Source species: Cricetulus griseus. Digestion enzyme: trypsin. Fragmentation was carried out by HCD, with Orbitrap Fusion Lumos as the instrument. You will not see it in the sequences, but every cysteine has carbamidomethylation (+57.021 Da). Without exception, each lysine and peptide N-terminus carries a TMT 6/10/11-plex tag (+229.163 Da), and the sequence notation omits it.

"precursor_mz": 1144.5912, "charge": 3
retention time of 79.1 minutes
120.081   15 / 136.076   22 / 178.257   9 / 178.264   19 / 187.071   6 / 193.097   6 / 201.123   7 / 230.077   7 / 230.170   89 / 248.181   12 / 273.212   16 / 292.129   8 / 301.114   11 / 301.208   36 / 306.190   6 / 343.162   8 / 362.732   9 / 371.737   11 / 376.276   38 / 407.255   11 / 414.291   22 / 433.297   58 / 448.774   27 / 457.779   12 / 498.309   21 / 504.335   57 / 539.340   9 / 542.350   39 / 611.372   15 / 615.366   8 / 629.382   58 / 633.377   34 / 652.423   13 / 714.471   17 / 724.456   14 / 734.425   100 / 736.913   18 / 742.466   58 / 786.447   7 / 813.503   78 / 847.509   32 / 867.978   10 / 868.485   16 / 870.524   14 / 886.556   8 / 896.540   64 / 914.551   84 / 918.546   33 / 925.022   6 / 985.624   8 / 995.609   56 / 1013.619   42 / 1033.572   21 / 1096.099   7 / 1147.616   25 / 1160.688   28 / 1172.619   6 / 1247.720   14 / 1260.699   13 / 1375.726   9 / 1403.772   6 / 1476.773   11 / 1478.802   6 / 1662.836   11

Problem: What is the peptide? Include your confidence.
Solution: ALQSLATVFSSSGYQGETDLNDAITEAGK [secure]

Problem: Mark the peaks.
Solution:
- y5, 734.425
- whole tag, 230.170
- b7, 914.551
- b6, 813.503
- b7-H2O, 896.540
- b4, 629.382
- b5, 742.466
- y2, 433.297
- y3, 504.335
- b8-H2O, 995.609
- b8, 1013.619
- b3, 542.350
- y1, 376.276
- b1, 301.208
- y4, 633.377
- y7, 918.546
- y6, 847.509
- b9, 1160.688
- y9, 1147.616
- Y immonium, 136.076
- b2, 414.291
- y8, 1033.572
- a5, 714.471
- a1, 273.212
- F immonium, 120.081
- b4-H2O, 611.372
- b5-H2O, 724.456
- b10, 1247.720
- y10, 1260.699
- y14, 1662.836
- y12, 1476.773
- internal NDA, 301.114
- y11, 1375.726
- a8, 985.624
- y4-H2O, 615.366
- a7, 886.556
- internal YQ, 292.129
- internal DLN, 343.162
- internal SL, 201.123
- internal ND, 230.077
- internal GE, 187.071
- b12-H2O, 1403.772
- b13, 1478.802

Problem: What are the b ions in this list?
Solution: b1, b2, b3, b4, b5, b6, b7, b8, b9, b10 and b13.